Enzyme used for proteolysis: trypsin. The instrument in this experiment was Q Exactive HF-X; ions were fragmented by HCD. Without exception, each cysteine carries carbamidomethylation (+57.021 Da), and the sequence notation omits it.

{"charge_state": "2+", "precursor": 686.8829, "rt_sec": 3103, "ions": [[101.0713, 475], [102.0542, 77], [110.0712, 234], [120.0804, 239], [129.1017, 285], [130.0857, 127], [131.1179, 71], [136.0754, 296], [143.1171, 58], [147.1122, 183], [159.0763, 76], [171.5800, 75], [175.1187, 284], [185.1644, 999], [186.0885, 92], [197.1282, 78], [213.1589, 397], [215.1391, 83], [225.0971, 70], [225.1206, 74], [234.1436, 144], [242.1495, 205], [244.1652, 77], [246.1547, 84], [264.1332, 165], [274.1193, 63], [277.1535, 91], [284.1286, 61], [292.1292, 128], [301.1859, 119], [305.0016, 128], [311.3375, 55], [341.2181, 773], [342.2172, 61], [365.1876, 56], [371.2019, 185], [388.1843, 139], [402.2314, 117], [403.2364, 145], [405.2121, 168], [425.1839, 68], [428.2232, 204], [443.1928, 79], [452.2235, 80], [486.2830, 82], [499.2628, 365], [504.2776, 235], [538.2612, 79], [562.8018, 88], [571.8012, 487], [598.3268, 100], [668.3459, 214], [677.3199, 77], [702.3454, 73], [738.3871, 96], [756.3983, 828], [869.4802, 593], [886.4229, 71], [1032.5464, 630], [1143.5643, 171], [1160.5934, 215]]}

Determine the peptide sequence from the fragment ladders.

With m/z 686.8829 and charge 2+, the precursor has a neutral mass of 1371.751 Da.

The y-ion series, read from the C-terminus, with a start of 19.018 (water plus a proton):
y1 147.1122: +128.0944 = K
y2 234.1436: +87.0314 = S
y3 371.2019: +137.0583 = H
y4 428.2232: +57.0213 = G
y5 499.2628: +71.0396 = A
y6 598.3268: +99.0640 = V
y8 756.3983: +158.0715 = a gap that could be A + S, or G + T
y9 869.4802: +113.0819 = L/I
y10 1032.5464: +163.0662 = Y
y11 1160.5934: +128.0470 = Q
Whole peptide (MH+) minus the last y ion: 212.17 = a gap that could be L/I + V

b series | from N-terminus | start H+ (1.007):
b2 213.1589: +212.1516 = a gap that could be L/I + V
b3 341.2181: +128.0592 = Q
b4 504.2776: +163.0595 = Y

Combined: [212.1516]QYL[158.0715]VAGHSK. These steps give only the mass of each gap. Mass does not tell L from I, so L stands for either.

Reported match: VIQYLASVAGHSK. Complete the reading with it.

212.1516 Da is VI, whose residues add up to 212.152.
158.0715 Da is AS, whose residues add up to 158.069.
Total: 1371.751 Da calculated, 1371.751 Da from the precursor.

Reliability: high, 99%
Fragment assignments:
a2 185.1644
y8 756.3983
b3 341.2181
y10 1032.5464
y9 869.4802
y11-H2O(2+) 571.8012
imm Q 101.0713
b2 213.1589
y5 499.2628
imm Y 136.0754
y1-H2O 129.1017
b4 504.2776
imm H 110.0712
y11 1160.5934
internal IQ 242.1495
y4 428.2232
y3 371.2019
y1 147.1122
y11-NH3 1143.5643
internal IQY 405.2121
internal QY-CO 264.1332
y2 234.1436
internal QY 292.1292
y1-NH3 130.0857
y6 598.3268
y8-H2O 738.3871
internal YL 277.1535
internal AS 159.0763
internal HS 225.0971